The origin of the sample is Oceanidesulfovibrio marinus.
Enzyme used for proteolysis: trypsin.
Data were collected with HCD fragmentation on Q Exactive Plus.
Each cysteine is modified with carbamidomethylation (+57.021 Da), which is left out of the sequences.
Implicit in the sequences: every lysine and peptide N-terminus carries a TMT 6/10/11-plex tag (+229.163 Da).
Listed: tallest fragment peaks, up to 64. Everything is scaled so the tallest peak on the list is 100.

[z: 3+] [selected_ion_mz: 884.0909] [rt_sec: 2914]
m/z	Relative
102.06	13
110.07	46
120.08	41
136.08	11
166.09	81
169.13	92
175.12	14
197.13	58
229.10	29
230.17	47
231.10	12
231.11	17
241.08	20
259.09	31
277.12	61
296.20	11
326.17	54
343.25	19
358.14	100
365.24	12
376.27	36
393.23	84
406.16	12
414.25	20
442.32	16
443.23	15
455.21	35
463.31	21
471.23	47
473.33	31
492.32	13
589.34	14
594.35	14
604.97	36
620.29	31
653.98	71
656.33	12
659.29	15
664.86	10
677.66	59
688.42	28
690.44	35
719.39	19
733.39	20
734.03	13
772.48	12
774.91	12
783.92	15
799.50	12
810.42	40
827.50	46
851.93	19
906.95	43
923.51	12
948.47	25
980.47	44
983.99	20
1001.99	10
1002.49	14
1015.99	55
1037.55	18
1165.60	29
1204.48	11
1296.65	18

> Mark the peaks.
y1 166.09
y5 620.29
b1 343.25
b2 442.32
b4 690.44
b5 827.50
b5(2+) 414.25
b10(2+) 664.86
b11(2+) 733.39
b12(2+) 783.92
b14(2+) 906.95
b15(2+) 980.47
b16(2+) 1015.99
y2-H2O 277.12
y3-H2O 406.16
b12-H2O(2+) 774.91
a5 799.50
int. PVE 326.17
int. PVEE 455.21
imm(E) 102.06
imm(H) 110.07
imm(F) 120.08
whole tag 230.17

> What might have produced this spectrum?
LVFTHPFEAGHTMDM(ox)APVEEF
P(correct): 98%
Other contenders: none in contention

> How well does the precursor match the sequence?
Computed m/z 884.0888, giving +2.4 ppm error.

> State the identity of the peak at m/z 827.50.
m/z 827.50 is identified as b5, representing the first 5 residues (LVFTH), charge 1+.

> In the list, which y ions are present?
y1 and y5.

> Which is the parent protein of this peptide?
DUF4198 domain-containing protein (DQK91_18590, A0A6P1ZCS2), residues 42 to 62.